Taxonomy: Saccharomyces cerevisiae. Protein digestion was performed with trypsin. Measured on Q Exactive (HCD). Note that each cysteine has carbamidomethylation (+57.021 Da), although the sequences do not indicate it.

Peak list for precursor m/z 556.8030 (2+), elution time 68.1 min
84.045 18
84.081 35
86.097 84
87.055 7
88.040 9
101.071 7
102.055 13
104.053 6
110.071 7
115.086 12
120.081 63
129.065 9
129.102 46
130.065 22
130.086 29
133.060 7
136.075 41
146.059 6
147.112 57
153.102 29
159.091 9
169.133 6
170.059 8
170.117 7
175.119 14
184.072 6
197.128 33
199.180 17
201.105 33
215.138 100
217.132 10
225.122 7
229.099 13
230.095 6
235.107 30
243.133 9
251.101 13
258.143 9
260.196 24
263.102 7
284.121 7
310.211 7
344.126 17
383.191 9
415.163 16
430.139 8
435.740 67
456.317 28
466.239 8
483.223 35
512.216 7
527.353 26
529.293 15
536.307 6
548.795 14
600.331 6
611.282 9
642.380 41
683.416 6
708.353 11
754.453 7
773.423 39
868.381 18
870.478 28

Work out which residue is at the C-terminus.
Lysine, symbol K.

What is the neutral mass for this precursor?
A neutral mass of 1111.591 Da follows from (m/z − 1.00728) × 2.

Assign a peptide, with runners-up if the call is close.
1. EIPMDAPVLK, 0.99

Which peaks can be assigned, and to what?
84.05 E-H2O immonium; 84.08 K-NH3 immonium; 86.10 L/I immonium; 88.04 D immonium; 102.06 a1+; 104.05 M immonium; 129.10 y1-H2O+; 130.09 y1-NH3+; 147.11 y1+; 169.13 int(PV-CO); 197.13 int(PV); 201.11 int(PM-CO); 215.14 a2+; 225.12 b2-H2O+; 229.10 int(PM); 243.13 b2+; 260.20 y2+; 284.12 int(DAP); 310.21 int(PVL); 344.13 int(PMD); 383.19 int(DAPV); 415.16 int(PMDA); 435.74 y8++; 456.32 y4+; 512.22 int(PMDAP); 527.35 y5+; 611.28 int(PMDAPV); 642.38 y6+; 773.42 y7+; 870.48 y8+

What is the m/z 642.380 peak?
The identity of the m/z 642.380 peak is y6+: the last 6 residues (DAPVLK), charge 1+.

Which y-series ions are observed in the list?
y1, y2, y4, y5, y6, y7 and y8.

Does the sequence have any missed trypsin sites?
Count: 0.

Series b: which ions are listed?
b2.